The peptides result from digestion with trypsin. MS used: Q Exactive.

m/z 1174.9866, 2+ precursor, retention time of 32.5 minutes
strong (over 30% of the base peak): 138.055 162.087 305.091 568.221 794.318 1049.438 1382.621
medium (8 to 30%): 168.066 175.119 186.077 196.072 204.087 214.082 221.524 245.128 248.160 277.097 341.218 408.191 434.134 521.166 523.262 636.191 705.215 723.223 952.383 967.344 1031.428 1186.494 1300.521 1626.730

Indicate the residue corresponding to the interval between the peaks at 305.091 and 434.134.
Measured gap 129.043 versus residue mass 129.043: a match to glutamate (E).

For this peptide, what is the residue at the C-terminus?
K (lysine).

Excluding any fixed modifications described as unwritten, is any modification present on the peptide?
Yes. To report: carbamidomethylation on the N-terminus, carbamidomethylation on C2, carbamidomethylation on C17 and carbamidomethylation on C18.

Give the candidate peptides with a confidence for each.
[Carbamidomethyl]-SC[Carbamidomethyl]ESDSPFPVHPGTPEC[Carbamidomethyl]C[Carbamidomethyl]TK 90%

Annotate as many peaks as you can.
- 1049.438: y9
- 794.318: y6
- 305.091: b2
- 1382.621: y12
- 568.221: y4
- 434.134: b3
- 723.223: b6
- 636.191: b5
- 1626.730: y14
- 1186.494: y10
- 952.383: y8
- 1300.521: b11
- 277.097: a2
- 408.191: y3
- 705.215: b6-H2O
- 1031.428: y9-H2O
- 245.128: int PF
- 248.160: y2
- 521.166: b4
- 967.344: b8

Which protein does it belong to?
Vitamin D-binding protein (GC, F6T0P6), residues 109 to 128.